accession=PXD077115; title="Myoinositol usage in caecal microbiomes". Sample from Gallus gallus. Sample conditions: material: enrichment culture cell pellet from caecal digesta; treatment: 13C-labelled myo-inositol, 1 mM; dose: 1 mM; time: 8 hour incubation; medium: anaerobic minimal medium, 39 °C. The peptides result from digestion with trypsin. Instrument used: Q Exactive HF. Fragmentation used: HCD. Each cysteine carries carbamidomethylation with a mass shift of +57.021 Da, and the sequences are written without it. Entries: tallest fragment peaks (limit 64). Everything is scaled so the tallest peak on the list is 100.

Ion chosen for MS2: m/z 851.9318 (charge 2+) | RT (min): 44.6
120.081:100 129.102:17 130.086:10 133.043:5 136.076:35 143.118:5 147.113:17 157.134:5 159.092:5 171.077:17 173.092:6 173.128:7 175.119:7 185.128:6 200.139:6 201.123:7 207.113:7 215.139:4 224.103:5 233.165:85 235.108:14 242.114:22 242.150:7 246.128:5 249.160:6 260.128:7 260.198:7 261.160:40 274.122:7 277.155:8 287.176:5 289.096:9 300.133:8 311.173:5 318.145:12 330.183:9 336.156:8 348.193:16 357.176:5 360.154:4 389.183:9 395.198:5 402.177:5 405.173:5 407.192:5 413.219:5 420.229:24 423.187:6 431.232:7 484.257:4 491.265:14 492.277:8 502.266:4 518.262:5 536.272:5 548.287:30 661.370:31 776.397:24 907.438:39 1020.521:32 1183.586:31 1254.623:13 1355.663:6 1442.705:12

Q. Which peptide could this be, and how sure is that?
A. LFSTAYLMDLGACIK (99%)

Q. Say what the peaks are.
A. 120.081 is imm(F), 233.165 is a2, 261.160 is b2, 907.438 is y8, 136.076 is imm(Y), 1020.521 is y9, 1183.586 is y10, 661.370 is y6, 548.287 is y5, 420.229 is y3, 776.397 is y7, 129.102 is y1-H2O, 147.113 is y1, 348.193 is b3, 235.108 is int. FS, 491.265 is y4, 1254.623 is y11, 318.145 is int. FST-H2O, 1442.705 is y13, 130.086 is y1-NH3, 330.183 is b3-H2O, 289.096 is int. GAC, 336.156 is int. FST, 277.155 is int. YL, 274.122 is int. CI, 242.150 is int. LGA, 260.198 is y2, 207.113 is int. FS-CO, 431.232 is b4-H2O, 423.187 is int. STAY, 249.160 is int. YL-CO, 1355.663 is y12, 173.092 is int. TA, 133.043 is imm(C(cam)), 357.176 is int. DLGA, 407.192 is int. FSTA, 246.128 is int. CI-CO, 502.266 is b5-H2O